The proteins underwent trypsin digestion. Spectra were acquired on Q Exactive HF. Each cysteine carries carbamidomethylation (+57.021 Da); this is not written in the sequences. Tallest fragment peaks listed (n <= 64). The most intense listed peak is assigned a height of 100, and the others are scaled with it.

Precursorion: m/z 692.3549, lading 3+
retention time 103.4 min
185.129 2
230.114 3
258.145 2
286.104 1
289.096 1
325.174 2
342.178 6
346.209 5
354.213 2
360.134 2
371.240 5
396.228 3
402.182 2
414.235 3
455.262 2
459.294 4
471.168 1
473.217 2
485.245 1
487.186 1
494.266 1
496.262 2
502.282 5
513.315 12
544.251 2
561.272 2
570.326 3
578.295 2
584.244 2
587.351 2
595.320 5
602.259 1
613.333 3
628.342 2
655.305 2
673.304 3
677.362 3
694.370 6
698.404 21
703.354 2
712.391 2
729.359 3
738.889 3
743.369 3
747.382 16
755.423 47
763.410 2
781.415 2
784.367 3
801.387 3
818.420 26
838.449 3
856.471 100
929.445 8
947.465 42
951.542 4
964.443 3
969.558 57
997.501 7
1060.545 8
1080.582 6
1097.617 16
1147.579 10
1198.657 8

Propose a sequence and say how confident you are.
1) VNQIGTVSESIEACQLAQK (99%)

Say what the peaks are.
  258.145 y2-NH3
  342.178 b3
  346.209 y3
  360.134 internal-ACQ
  402.182 internal-CQL
  455.262 b4
  459.294 y4
  473.217 internal-ACQL
  494.266 b5-H2O
  570.326 y5-NH3
  587.351 y5
  595.320 b6-H2O
  613.333 b6
  712.391 b7
  747.382 y6
  781.415 b8-H2O
  801.387 y7-NH3
  818.420 y7
  929.445 y8-H2O
  947.465 y8
  997.501 b10-H2O
  1060.545 y9
  1147.579 y10
Probable second peptide in the scan: LATQLTGPVMPVR/2 at m/z 691.90, with b2 185.129, y3 371.240, b4 414.235, y4 502.282, y6 698.404, y7 755.423, y8 856.471, y9 969.558, y10 1097.617, y11 1198.657